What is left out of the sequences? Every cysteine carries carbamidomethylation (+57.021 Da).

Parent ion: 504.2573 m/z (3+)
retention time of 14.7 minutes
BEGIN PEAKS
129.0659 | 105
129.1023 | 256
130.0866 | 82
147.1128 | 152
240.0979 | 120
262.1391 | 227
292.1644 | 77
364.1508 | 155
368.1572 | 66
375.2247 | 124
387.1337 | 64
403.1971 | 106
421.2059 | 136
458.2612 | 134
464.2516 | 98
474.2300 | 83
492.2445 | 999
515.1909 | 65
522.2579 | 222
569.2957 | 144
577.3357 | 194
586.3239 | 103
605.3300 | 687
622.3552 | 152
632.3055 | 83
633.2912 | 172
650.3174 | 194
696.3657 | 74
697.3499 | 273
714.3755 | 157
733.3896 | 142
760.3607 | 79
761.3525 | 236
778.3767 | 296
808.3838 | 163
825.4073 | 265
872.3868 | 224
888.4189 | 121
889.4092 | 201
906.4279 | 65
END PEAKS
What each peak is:
| m/z | ion |
|---|---|
| 147.11 | y1 +K |
| 262.14 | y2 +D |
| 375.22 | y3 +L |
| 522.26 | y4 +M(ox) |
| 650.32 | y5 +Q |
| 778.38 | y6 +Q |
| 906.43 | y7 +Q |
| 292.16 | b2 +KY |
| 421.21 | b3 +E |
| 492.24 | b4 +A |
| 605.33 | b5 +I |
| 733.39 | b6 +Q |
| 129.10 | y1-18 |
| 130.09 | y1-17 |
| 458.26 | y4-64 |
| 632.31 | y5-18 |
| 633.29 | y5-17 |
| 714.38 | y6-64 |
| 760.36 | y6-18 |
| 761.35 | y6-17 |
| 888.42 | y7-18 |
| 889.41 | y7-17 |
| 403.20 | b3-18 |
| 474.23 | b4-18 |
| 464.25 | a4 |
| 577.34 | a5 |
| 364.15 | internal YEA |
Best hit: KYEAIQQQM(ox)LDK - 99%
Elemental formula: C65H107N17O22S
Calculated monoisotopic mass: 1509.7497 Da
Matched intensity: 75%
Backbone bonds with an ion: 10 of 11
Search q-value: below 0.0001
Source protein: V-type proton ATPase catalytic subunit A (SMACR_07533, A0A8S8ZUJ3)
Order not fixed by the main ion series: K1-Y2

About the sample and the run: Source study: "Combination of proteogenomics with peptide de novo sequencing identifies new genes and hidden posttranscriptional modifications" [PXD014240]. The sample comes from Sordaria macrospora. Sample conditions: strain: R19027 (wild type); genotype: wild type; genome: PRJNA391581; material: mycelium; time: 7 days; medium: BMM liquid medium; method: trypsin digestion, pH 8. Enzymatic digestion was performed using trypsin.